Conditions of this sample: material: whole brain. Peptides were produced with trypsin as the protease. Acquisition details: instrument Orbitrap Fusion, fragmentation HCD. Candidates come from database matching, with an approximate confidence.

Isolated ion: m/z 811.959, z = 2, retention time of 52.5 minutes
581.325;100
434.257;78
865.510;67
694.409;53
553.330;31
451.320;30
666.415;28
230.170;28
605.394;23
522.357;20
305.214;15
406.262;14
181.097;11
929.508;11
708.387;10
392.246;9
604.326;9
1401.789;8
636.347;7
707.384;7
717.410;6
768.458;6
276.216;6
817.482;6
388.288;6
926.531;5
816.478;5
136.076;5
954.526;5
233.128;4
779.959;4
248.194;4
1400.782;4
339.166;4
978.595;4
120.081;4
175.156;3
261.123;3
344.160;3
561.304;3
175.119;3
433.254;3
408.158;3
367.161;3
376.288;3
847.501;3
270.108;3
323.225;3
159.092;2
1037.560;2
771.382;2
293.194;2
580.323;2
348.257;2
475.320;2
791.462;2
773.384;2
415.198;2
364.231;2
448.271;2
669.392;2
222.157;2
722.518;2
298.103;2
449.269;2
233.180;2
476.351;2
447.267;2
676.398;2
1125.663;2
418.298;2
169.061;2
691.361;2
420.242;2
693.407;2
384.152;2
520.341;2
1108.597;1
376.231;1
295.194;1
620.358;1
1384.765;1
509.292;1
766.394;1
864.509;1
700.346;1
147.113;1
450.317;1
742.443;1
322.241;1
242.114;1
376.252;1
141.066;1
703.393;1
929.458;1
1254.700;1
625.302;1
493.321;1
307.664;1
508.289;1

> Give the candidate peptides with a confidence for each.
(tmtpro)-EFIPYM(ox)AK(tmtpro)
ID confidence: firm
Lower-ranked matches: n/a

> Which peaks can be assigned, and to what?
120.081 imm(F)
136.076 imm(Y)
233.128 internal PY-CO
261.123 internal PY
305.214 intact tag
406.262 a1
408.158 internal PYM(ox)
434.257 b1
451.320 y1
522.357 y2
553.330 a2
581.325 b2
605.394 y3-CH4SO
666.415 a3
669.392 y3
676.398 b3-H2O
694.409 b3
768.458 y4-CH4SO
779.959 precursor-CH4SO(2+)
791.462 b4
865.510 y5-CH4SO
926.531 a5
929.508 y5
954.526 b5
978.595 y6-CH4SO
1037.560 b6-CH4SO
1108.597 b7-CH4SO
1125.663 y7-CH4SO